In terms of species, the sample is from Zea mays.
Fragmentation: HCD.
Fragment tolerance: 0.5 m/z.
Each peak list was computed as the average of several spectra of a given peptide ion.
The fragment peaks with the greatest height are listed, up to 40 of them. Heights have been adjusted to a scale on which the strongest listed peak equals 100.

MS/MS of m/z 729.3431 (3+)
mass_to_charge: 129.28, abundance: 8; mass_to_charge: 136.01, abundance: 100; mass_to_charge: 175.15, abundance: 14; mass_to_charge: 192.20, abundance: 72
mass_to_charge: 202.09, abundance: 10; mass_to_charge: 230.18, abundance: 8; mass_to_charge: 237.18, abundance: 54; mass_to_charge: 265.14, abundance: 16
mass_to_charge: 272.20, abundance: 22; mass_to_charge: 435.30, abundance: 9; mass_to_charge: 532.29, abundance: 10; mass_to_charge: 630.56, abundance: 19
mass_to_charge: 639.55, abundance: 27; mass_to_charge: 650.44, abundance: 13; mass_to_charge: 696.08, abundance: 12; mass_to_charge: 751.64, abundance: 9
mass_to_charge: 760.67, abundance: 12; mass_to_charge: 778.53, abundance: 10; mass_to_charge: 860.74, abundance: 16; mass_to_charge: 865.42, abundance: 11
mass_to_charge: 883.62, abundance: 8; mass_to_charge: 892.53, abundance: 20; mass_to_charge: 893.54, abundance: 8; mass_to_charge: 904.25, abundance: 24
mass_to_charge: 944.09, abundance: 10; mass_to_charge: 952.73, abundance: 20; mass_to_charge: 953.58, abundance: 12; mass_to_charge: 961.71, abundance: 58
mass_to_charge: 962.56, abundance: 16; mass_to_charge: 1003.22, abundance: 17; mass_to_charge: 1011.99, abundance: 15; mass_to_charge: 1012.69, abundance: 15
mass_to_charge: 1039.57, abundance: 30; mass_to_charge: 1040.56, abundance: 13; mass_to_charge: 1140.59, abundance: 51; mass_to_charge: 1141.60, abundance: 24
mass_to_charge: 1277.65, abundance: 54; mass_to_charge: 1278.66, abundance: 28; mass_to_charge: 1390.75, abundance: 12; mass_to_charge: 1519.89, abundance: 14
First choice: YTN[Deamidated]SSIEIHTFNQSQYPR
Match confidence: likely
Other possibilities: YTNSSIEIHTFN[Deamidated]QSQYPR (unlikely)
Annotated peaks, assuming the first:
mass_to_charge: 129.28, abundance: 8, id: unknown; mass_to_charge: 136.01, abundance: 100, id: Imm-Y; mass_to_charge: 175.15, abundance: 14, id: y1; mass_to_charge: 192.20, abundance: 72, id: unknown
mass_to_charge: 202.09, abundance: 10, id: unknown; mass_to_charge: 230.18, abundance: 8, id: unknown; mass_to_charge: 237.18, abundance: 54, id: a2; mass_to_charge: 265.14, abundance: 16, id: b2
mass_to_charge: 272.20, abundance: 22, id: y2; mass_to_charge: 435.30, abundance: 9, id: y3; mass_to_charge: 532.29, abundance: 10, id: unknown; mass_to_charge: 630.56, abundance: 19, id: y10-H2O^2+
mass_to_charge: 639.55, abundance: 27, id: y10^2+; mass_to_charge: 650.44, abundance: 13, id: y5; mass_to_charge: 696.08, abundance: 12, id: y11^2+ or b12-H2O^2+; mass_to_charge: 751.64, abundance: 9, id: y12-H2O^2+
mass_to_charge: 760.67, abundance: 12, id: y12^2+; mass_to_charge: 778.53, abundance: 10, id: y6; mass_to_charge: 860.74, abundance: 16, id: y14^2+; mass_to_charge: 865.42, abundance: 11, id: unknown
mass_to_charge: 883.62, abundance: 8, id: unknown; mass_to_charge: 892.53, abundance: 20, id: y7; mass_to_charge: 893.54, abundance: 8, id: y7 M+1; mass_to_charge: 904.25, abundance: 24, id: y15^2+
mass_to_charge: 944.09, abundance: 10, id: unknown; mass_to_charge: 952.73, abundance: 20, id: y16-H2O^2+; mass_to_charge: 953.58, abundance: 12, id: unknown; mass_to_charge: 961.71, abundance: 58, id: y16^2+
mass_to_charge: 962.56, abundance: 16, id: unknown; mass_to_charge: 1003.22, abundance: 17, id: y17-H2O^2+; mass_to_charge: 1011.99, abundance: 15, id: y17^2+; mass_to_charge: 1012.69, abundance: 15, id: unknown
mass_to_charge: 1039.57, abundance: 30, id: y8; mass_to_charge: 1040.56, abundance: 13, id: y8 M+1; mass_to_charge: 1140.59, abundance: 51, id: y9; mass_to_charge: 1141.60, abundance: 24, id: y9 M+1
mass_to_charge: 1277.65, abundance: 54, id: y10; mass_to_charge: 1278.66, abundance: 28, id: y10 M+1; mass_to_charge: 1390.75, abundance: 12, id: y11; mass_to_charge: 1519.89, abundance: 14, id: y12